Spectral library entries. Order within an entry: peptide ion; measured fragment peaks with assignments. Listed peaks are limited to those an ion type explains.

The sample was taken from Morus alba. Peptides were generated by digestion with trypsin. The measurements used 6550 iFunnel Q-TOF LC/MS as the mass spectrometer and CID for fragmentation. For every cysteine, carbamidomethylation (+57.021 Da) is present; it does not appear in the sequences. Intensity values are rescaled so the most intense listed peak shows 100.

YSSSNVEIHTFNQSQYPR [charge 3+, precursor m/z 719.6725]
72.081 9 imm. V
136.076 100 imm. Y
175.117 11 y1
223.105 41 a2
233.089 7 b2-H2O
251.102 49 b2
272.170 31 y2
320.121 9 b3-H2O
338.129 11 b3
388.182 6 int. SSNV
638.287 7 b6
650.323 14 y5
695.835 9 y11(2+)
749.305 6 b7-H2O
760.374 15 y12(2+)
760.875 27 y12(2+) isotope
892.430 13 y7
910.435 12 y15(2+)
953.958 70 y16(2+)
988.469 11 y17-H2O(2+)
997.477 26 y17(2+)
1140.527 7 y9
Reliability: confident

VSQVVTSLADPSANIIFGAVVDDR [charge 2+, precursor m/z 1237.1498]
84.045 20 imm. Q-NH3
86.094 30 imm. L/I
290.145 31 y2
297.151 33 b3-H2O
315.164 54 b3
405.169 34 y3
414.230 53 b4
485.307 19 a5
504.241 47 y4
513.298 27 b5
603.312 24 y5
683.384 16 b7-H2O
701.370 29 b7
731.366 37 y7
796.453 53 b8-H2O
814.461 44 b8
867.495 35 b9-H2O
878.431 38 y8
885.510 13 b9
991.510 19 y9
1000.520 42 b10
1228.151 15 prec-H2O(2+)
1255.628 18 b13
1289.660 21 y12
1473.765 100 y14
1588.797 60 y15
1659.831 41 y16
Reliability: confident

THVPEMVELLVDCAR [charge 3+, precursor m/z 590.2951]
70.064 9 imm. P
72.080 60 imm. V
86.096 100 imm. L/I
102.055 8 imm. E
195.086 11 y3-NH3(2+)
199.179 11 int. LL-CO
227.175 10 int. LL
239.114 10 b2
246.154 5 y2
367.191 7 y6(2+)
397.693 14 b7(2+)
406.181 15 y3
518.761 15 b9(2+)
519.261 19 b9(2+) isotope
521.213 37 y4
575.295 12 b10(2+)
620.283 39 y5
695.315 12 b6
733.367 41 y6
765.883 6 y13(2+)
794.391 7 b7
846.435 7 y7
923.445 19 b8
975.508 8 y8
1018.503 7 b9-H2O
1036.518 15 b9
Reliability: confident